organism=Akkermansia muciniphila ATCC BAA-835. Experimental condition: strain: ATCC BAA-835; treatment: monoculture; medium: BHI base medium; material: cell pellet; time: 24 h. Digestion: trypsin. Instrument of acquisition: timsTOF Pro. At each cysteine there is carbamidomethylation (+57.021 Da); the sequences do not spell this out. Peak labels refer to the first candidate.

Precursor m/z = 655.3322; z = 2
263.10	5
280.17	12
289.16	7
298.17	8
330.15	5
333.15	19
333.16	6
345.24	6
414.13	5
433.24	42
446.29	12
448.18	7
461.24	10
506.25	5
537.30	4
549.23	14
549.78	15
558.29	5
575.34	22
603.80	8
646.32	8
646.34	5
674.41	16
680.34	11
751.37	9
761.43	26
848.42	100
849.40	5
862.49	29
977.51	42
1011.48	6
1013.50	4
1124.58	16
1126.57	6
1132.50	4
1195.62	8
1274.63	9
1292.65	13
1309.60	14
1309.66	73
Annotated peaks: y4 at 446.29, y5 +E at 575.34, y6 +V at 674.41, y7 +S at 761.43, y8 +T at 862.49, y9 +D at 977.51, y10 +F at 1124.58, y11 +A at 1195.62, b3 +NAF at 333.15, b4 +D at 448.18, b5 +T at 549.23, precursor-H2O++ at 646.32, precursor at 1309.66
Best match: NAFDTSVETVVK (confidence 99%)
Mods: none
Calculated mass: 1308.6561 Da
Mass error: -4.8 ppm
Intensity explained: 47%
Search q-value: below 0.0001
From protein: Short-chain dehydrogenase/reductase SDR (Amuc_0363, B2UMZ6)
Precursor neutral mass: 1308.650 Da
Order not fixed by the main ion series: T9-K12